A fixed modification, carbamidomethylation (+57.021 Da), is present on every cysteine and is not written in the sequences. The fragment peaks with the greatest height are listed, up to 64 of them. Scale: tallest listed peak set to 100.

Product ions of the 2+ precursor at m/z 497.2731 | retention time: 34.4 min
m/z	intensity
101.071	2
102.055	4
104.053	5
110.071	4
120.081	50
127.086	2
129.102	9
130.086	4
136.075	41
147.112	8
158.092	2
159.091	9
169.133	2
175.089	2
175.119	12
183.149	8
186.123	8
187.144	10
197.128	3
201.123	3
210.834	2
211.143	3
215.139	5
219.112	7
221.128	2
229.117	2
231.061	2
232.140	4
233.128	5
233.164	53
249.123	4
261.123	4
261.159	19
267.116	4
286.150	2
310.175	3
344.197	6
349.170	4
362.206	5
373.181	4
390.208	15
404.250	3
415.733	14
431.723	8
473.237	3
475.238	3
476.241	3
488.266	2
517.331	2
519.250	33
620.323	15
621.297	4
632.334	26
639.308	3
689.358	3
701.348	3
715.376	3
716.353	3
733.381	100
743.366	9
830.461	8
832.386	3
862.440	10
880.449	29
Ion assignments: y1 +R = 175.119 | y3 +SQ = 390.208 | y4 +E = 519.250 | y5 +I = 632.334 | y6 +T = 733.381 | y7 +F = 880.449 | b2 +IF = 261.159 | b3 +T = 362.206 | y1-NH3 = 158.092 | y2-NH3 = 286.150 | y3-NH3 = 373.181 | y6-H2O = 715.376 | y6-NH3 = 716.353 | y7-H2O = 862.440 | y7-H2O^2+ = 431.723 | b3-H2O = 344.197 | a2 = 233.164 | precursor-H2O^2+ = 488.266 | internal-TI-CO = 187.144 | internal-TI-H2O = 197.128 | internal-TI = 215.139 | internal-FT-CO = 221.128 | internal-FT = 249.123 | Q immonium = 101.071 | E immonium = 102.055 | F immonium = 120.081
Interpretation: IFTIESQR - very high, 99%
Modified residues: none
Mass error: +2.6 ppm
Share of listed intensity explained: 65%
Cleavages seen: 6 of 7
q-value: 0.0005
Observed mass: 992.532 Da

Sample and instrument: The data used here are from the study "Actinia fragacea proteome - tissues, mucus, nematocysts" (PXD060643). The sample was taken from Actinia fragacea. Conditions of this sample: material: nematocysts; extract: SDT buffer protein extract, trypsin digest. Digest: trypsin. Instrument | Q Exactive HF.